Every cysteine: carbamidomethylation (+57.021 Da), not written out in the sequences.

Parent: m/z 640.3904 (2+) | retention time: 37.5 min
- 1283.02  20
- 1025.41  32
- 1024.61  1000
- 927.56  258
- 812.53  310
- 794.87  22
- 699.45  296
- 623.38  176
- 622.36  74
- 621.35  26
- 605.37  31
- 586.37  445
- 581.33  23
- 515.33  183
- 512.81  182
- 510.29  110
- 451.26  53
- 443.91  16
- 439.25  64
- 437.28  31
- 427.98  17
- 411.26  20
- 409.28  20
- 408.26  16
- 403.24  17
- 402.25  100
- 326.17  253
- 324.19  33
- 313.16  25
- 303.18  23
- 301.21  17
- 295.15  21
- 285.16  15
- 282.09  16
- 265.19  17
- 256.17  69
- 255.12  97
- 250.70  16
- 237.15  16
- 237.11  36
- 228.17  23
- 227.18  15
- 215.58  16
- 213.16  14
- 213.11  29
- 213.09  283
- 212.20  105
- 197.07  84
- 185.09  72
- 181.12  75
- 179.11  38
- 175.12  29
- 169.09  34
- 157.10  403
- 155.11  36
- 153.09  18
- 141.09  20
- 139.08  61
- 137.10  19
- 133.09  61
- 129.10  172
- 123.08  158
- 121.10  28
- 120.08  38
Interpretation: [Carbamyl]-LVPDLLAIVQR, confident
Modified residues: carbamylation on the N-terminus; Elemental formula: C58H102N16O16; Calculated mass: 1278.7660 Da; Precursor error: +0.2 ppm; Cleavages seen: 10 of 10; Protein match: HEAT repeat-containing protein 1 (HEATR1, Q9H583); Protein positions: 1644-1654
Peak annotations: [(129.10, "a(1)+"), (157.10, "b(1)+"), (175.12, "y(1)+"), (185.09, "PD-CO internal"), (213.09, "PD internal"), (227.18, "LL internal"), (228.17, "a(2)+"), (256.17, "b(2)+"), (303.18, "y(2)+"), (326.17, "PDL internal"), (402.25, "y(3)+"), (439.25, "PDLL internal"), (510.29, "PDLLA internal"), (512.81, "y(9)++"), (515.33, "y(4)+"), (581.33, "b(5)+"), (586.37, "y(5)+"), (623.38, "PDLLAI internal"), (699.45, "y(6)+"), (812.53, "y(7)+"), (927.56, "y(8)+"), (1024.61, "y(9)+")]

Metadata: Derived from Homo sapiens. Conditions of this sample: run type: fraction series; strain: HEK293; material: cells; fraction: 04. enzyme=trypsin. Fragmentation was carried out by HCD.